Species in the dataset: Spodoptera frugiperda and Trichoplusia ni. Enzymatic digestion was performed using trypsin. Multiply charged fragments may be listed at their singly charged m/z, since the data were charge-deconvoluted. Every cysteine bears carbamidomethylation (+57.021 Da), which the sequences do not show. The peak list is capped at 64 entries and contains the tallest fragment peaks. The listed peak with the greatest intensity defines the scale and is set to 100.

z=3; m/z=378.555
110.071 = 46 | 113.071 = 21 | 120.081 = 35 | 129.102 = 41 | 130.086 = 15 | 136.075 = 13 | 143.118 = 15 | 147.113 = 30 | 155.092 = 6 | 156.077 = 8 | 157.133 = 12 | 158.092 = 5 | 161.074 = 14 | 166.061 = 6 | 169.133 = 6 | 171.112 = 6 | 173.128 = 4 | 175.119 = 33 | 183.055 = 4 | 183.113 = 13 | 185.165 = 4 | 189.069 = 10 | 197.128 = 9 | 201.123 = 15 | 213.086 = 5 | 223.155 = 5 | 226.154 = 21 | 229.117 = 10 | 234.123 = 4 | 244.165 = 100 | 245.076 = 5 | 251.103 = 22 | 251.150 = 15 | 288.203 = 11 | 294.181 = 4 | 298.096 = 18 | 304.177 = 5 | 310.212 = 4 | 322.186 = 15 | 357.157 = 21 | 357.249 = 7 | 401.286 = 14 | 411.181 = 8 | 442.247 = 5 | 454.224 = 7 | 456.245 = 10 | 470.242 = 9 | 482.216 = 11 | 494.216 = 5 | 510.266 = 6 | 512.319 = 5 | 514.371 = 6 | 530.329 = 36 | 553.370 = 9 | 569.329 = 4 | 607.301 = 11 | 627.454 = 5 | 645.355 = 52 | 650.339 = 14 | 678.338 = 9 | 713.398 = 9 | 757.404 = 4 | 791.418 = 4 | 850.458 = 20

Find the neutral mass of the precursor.
1132.643 Da = 3 × (m/z − 1.00728).

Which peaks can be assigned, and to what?
y1 +K at 147.113, y2 +P at 244.165, y3 +L at 357.249, y5 +PV at 553.370, y6 +C at 713.398, y7 +H at 850.458, b2 +VA at 171.112, b6 at 678.338, y1-H2O at 129.102, y1-NH3 at 130.086, y2-H2O at 226.154, a2 at 143.118, a6 at 650.339, int PVL at 310.212, int ALH at 322.186, int CPV at 357.157, int LHC at 411.181, int CPVL at 470.242, int ALHC at 482.216, int HCPV at 494.216, Imm-H at 110.071

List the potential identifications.
VALHCPVLPK
ID confidence: 0.99